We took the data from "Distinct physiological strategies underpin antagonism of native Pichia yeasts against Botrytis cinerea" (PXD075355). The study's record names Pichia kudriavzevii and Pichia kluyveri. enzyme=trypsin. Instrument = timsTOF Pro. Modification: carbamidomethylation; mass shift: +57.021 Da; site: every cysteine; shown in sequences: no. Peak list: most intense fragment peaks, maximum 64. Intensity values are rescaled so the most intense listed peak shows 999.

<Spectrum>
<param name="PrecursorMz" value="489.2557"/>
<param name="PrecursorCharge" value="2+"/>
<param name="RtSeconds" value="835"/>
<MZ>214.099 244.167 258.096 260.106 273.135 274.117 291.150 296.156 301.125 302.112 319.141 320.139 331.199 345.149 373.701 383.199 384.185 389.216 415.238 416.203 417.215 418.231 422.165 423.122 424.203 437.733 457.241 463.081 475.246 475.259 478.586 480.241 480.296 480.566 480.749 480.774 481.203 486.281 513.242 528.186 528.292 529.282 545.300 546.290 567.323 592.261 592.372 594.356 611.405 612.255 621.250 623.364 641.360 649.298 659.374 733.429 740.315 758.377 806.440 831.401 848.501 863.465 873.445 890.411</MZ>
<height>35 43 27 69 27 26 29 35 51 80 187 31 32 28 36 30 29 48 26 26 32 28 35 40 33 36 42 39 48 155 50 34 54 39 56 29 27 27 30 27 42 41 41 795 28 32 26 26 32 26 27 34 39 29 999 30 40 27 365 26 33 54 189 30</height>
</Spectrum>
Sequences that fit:
1. NGFLAGSSPK	0.99
Explained intensity: 58% | Cleavages seen: 8 of 9 | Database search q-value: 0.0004
Fragment assignments:
y2: 244.167
b3-17: 302.112
b3: 319.141
y3: 331.199
y4: 418.231
y5-18: 457.241
precursor-17(2+): 480.749
y6: 546.290
y7-18: 641.360
y7: 659.374
y8: 806.440
b9: 831.401
y9: 863.465